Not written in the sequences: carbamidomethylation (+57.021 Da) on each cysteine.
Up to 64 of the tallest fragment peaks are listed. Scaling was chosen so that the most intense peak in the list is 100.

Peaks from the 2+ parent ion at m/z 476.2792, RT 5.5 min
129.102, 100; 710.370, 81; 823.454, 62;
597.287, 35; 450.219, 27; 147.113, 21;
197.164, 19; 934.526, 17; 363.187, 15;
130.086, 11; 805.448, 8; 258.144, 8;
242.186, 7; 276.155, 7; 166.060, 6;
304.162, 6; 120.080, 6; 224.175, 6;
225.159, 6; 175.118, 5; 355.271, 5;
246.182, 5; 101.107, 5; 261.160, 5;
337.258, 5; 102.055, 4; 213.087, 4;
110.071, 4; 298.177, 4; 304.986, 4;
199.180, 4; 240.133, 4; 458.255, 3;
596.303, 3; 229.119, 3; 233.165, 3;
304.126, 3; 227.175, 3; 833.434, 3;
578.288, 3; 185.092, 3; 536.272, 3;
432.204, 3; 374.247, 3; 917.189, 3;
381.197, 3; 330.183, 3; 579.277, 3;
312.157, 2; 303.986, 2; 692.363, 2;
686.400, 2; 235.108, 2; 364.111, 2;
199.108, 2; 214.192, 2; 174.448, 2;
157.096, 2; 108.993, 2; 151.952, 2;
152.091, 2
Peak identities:
| m/z | ion |
|---|---|
| 147.11 | y1 +K |
| 276.16 | y2 +E |
| 363.19 | y3 +S |
| 450.22 | y4 +S |
| 597.29 | y5 +F |
| 710.37 | y6 +L |
| 823.45 | y7 +L |
| 242.19 | b2 +KL |
| 355.27 | b3 +L |
| 805.45 | b7 |
| 129.10 | y1-H2O |
| 130.09 | y1-NH3 |
| 258.14 | y2-H2O |
| 432.20 | y4-H2O |
| 579.28 | y5-H2O |
| 692.36 | y6-H2O |
| 224.18 | b2-H2O |
| 225.16 | b2-NH3 |
| 337.26 | b3-H2O |
| 101.11 | a1 |
| 214.19 | a2 |
| 199.18 | int LL-CO |
| 227.18 | int LL |
| 233.17 | int LF-CO |
| 235.11 | int FS |
| 261.16 | int LF |
| 102.06 | imm(E) |
| 120.08 | imm(F) |
Putative IDs:
#1 KLLFSSEK (99%)
Modified residues: none; Calculated mass: 950.5437 Da; Mass error: +0.2 ppm; Matched intensity: 77%; Backbone bonds with an ion: 7 of 7

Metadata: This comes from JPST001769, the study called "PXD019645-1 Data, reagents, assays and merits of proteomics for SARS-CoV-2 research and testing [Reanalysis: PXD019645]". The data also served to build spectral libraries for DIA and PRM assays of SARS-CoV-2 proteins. The protease here was trypsin. Data acquired on Orbitrap Fusion Lumos.